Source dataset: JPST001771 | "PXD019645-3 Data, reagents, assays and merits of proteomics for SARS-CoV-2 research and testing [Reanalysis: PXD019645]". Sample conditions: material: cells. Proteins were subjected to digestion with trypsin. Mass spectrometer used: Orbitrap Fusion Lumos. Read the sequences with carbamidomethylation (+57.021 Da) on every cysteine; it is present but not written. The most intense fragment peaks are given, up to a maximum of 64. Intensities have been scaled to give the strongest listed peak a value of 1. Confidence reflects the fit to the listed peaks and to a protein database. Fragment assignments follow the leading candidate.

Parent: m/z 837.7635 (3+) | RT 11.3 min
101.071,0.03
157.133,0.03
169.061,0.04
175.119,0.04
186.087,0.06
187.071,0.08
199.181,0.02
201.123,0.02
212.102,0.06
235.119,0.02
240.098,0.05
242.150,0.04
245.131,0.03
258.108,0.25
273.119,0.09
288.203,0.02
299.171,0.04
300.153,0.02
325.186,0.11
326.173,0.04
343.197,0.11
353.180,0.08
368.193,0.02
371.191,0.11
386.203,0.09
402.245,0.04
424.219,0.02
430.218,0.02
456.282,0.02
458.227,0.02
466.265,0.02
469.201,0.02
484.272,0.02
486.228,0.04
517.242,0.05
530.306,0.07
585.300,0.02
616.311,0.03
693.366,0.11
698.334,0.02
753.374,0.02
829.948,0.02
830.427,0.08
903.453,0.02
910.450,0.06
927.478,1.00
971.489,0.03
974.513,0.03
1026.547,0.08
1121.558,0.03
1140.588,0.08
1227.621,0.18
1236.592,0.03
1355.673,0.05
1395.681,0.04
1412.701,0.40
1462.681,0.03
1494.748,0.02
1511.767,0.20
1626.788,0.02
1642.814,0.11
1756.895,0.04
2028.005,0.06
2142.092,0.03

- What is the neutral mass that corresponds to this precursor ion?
  2510.269 Da, i.e. (m/z − 1.00728) × 3.

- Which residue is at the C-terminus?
  Arginine (R).

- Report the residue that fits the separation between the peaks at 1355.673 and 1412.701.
  The observed gap, 57.028, agrees with the residue mass of glycine (G), 57.021.

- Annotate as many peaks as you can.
  101.071 is imm. Q, 169.061 is b2-H2O+, 175.119 is y1+, 186.087 is int(GQ), 187.071 is b2+, 201.123 is int(LS), 235.119 is int(PH), 240.098 is b3-H2O+, 242.150 is int(QL), 245.131 is int(LM), 258.108 is b3+, 273.119 is int(SGQ), 288.203 is y2+, 299.171 is int(GQL), 343.197 is a4+, 353.180 is b4-H2O+, 371.191 is b4+, 386.203 is int(LSGQ), 402.245 is y3+, 456.282 is a5+, 466.265 is b5-H2O+, 484.272 is b5+, 530.306 is y4+, 693.366 is y5+, 698.334 is y12-NH3++, 830.427 is y6+, 910.450 is y7-NH3+, 927.478 is y7+, 1026.547 is y8+, 1140.588 is y9+, 1227.621 is y10+, 1355.673 is y11+, 1395.681 is y12-NH3+, 1412.701 is y12+, 1494.748 is y13-NH3+, 1511.767 is y13+, 1642.814 is y14+, 2028.005 is y18+

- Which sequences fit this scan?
  #1 EGAILSGQLMVGQSNVPHYQNLR, 99%

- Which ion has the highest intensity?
  The annotation at m/z 927.478 is y7+, which stands for the last 7 residues (PHYQNLR), charge 1+.

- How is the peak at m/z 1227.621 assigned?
  m/z: 1227.621 | Ion: y10+ | Description: the last 10 residues (SNVPHYQNLR), charge 1+